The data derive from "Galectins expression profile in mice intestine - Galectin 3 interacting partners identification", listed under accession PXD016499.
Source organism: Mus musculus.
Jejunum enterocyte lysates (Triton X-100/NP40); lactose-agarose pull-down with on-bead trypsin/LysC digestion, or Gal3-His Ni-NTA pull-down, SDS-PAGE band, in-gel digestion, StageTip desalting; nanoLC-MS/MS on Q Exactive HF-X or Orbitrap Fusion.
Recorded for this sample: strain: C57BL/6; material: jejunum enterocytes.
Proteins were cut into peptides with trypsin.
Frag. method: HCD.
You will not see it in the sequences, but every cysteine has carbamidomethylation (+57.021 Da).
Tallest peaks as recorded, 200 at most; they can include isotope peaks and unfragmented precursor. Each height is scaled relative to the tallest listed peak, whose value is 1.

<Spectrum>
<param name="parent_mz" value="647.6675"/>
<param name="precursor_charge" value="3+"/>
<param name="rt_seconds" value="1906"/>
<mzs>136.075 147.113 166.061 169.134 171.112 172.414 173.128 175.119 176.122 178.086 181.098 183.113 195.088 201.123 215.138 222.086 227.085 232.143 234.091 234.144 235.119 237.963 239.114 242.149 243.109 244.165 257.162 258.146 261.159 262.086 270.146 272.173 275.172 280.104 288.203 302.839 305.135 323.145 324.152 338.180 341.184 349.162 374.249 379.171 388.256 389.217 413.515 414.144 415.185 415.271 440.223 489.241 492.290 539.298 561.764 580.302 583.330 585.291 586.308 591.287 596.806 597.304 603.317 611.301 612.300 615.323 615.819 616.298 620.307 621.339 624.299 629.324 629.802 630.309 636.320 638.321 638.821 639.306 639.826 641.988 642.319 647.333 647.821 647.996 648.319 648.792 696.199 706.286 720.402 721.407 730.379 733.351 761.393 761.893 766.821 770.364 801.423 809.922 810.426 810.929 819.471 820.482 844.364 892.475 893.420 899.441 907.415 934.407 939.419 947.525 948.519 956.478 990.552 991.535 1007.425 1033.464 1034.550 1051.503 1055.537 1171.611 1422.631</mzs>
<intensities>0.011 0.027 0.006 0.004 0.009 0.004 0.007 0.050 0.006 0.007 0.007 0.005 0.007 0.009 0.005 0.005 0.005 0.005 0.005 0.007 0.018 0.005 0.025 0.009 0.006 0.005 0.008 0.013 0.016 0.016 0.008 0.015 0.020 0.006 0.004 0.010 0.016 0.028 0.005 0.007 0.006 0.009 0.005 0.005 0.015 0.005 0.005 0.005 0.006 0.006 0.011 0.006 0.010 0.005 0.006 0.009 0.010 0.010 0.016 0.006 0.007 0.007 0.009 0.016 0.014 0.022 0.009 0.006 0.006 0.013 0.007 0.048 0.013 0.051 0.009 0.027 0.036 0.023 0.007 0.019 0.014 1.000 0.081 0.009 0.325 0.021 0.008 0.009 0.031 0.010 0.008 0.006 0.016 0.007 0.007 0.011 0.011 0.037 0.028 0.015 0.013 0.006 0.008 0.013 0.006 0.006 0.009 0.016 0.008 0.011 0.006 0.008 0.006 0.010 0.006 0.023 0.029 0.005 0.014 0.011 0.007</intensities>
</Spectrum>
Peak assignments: 175.12 is y1 +R, 492.29 is y4 +AFV, 621.34 is y5 +E, 720.40 is y6 +V, 819.47 is y7 +V, 947.53 is y8 +Q, 1034.55 is y9 +S, 1171.61 is y10 +H, 586.31 is y10²⁺, 761.39 is y13²⁺ +HNV, 809.92 is y14²⁺ +P, 323.15 is b3 +ANH, 770.36 is b7, 907.42 is b8 +H, 561.76 is b10²⁺ +SQ, 611.30 is b11²⁺ +V, 257.16 is y2-NH3, 603.32 is y5-H2O, 801.42 is y14-NH3²⁺, 305.14 is b3-H2O, 641.99 is prec-NH3³⁺, 349.16 is int NHP, 176.12 is y1 13C, 642.32 is prec-NH3³⁺ 13C, 721.41 is y6 13C, 761.89 is y13²⁺ 13C, 810.43 is y14²⁺ 13C, 810.93 is y14²⁺ 13C2, 820.48 is y7 13C
Likeliest peptide: ANHPHNVHSQVVEAFVR, probability 99%
Formula: C85H129N29O24 | Theoretical neutral mass: 1939.9765 Da | Matched intensity: 17% | Bonds covered: 10 of 16 | Protein match: Death domain-containing protein CRADD (Cradd, O88843) | Protein positions: 150-166